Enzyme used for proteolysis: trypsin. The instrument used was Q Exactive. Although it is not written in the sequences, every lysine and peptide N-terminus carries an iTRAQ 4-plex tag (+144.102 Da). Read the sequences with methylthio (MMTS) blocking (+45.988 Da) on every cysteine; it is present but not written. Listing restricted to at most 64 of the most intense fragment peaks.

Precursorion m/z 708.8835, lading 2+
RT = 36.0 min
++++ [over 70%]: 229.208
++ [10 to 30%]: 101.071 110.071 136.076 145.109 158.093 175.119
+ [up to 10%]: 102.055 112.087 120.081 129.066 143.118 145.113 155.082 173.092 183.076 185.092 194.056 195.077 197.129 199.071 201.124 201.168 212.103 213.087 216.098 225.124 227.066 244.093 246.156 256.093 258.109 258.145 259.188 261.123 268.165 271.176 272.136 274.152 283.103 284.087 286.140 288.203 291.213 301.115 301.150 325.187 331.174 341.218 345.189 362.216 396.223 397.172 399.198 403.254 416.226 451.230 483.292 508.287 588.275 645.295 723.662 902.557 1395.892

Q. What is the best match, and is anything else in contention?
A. EAQDGLATAQLR, 99%

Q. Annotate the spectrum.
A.
y1 175.119
y2 288.203
b1 274.152
b2 345.189
b4 588.275
b5 645.295
y1-NH3 158.093
y2-NH3 271.176
a1 246.156
immonium Q 101.071
immonium E 102.055
immonium R-NH3 112.087
tag ion 145.109